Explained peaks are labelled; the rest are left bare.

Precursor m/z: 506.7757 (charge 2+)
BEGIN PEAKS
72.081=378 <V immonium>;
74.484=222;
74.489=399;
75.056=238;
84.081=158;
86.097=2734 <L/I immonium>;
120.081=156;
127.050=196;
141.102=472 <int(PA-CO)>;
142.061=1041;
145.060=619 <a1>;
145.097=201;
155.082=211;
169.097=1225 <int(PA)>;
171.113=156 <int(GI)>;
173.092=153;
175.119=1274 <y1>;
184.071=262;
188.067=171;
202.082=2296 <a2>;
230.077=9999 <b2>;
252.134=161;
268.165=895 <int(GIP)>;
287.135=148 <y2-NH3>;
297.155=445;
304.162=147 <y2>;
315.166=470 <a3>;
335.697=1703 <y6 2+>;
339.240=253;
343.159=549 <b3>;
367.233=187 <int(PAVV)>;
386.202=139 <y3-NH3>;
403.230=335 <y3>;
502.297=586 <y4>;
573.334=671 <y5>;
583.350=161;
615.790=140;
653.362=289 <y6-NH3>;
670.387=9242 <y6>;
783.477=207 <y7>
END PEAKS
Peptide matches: {"(+57.02)-DGIPAVVER": "65%", "D(+57.02)GIPAVVER": "10%"}
The site of the modification is ambiguous.

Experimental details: The enzyme used for digestion was trypsin. The fragmentation method was HCD.